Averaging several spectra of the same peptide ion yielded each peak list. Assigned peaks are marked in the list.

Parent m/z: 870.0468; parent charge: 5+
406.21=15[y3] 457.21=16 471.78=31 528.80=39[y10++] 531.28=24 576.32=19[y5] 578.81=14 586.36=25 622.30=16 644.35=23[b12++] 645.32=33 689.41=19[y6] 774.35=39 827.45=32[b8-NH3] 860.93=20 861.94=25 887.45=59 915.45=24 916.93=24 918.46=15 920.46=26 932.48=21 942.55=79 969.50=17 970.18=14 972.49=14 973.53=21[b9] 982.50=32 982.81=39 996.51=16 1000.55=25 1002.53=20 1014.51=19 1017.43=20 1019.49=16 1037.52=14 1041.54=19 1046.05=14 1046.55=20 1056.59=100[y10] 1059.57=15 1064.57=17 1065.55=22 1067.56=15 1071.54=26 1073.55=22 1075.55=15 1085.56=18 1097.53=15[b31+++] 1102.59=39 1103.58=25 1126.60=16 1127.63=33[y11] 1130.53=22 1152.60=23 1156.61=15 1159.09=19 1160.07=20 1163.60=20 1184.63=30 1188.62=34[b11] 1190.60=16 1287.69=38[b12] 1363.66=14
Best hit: KFGVEVIAETNVPLDPN[Deamidated]VHQAIAMVESDDVAPGNVLGIMQK
Est. probability: 60%
Other possibilities: none close

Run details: The analysed material came from Escherichia coli. Fragmented using HCD.